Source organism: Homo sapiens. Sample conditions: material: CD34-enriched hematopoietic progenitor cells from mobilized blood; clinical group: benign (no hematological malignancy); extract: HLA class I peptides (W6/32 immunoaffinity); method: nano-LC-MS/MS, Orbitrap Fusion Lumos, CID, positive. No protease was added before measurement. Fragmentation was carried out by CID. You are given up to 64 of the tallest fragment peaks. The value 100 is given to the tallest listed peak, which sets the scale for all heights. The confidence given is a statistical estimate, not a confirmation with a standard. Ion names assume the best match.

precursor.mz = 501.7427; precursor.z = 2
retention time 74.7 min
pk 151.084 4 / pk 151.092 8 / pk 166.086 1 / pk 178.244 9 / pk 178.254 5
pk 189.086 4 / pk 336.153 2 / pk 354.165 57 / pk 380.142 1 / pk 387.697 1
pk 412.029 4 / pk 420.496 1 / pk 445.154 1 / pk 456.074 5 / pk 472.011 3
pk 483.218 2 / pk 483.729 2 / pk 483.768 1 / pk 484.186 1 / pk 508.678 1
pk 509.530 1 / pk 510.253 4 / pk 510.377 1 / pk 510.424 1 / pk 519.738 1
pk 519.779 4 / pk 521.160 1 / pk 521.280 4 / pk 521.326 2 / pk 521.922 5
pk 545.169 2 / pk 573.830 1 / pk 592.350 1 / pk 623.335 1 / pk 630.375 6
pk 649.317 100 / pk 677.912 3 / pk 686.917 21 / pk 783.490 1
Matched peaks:
* 166.086 = y1
* 354.165 = y3
* 510.253 = y5
* 623.335 = y6
* 380.142 = b3
* 649.317 = b6
* 336.153 = y3-H2O
* 189.086 = a2
ID: SEYLGVTSF
Reliability: 0.99
Modifications: none
Formula: C46H67N9O16
Mass error: +0.3 ppm
Matched intensity: 62%
Backbone bonds with an ion: 4 of 8
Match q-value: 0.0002
From protein: PHD finger protein 10 (PHF10, Q8WUB8)
Residues: 95-103
Protein's organism: Homo sapiens
Measured neutral mass: 1001.471 Da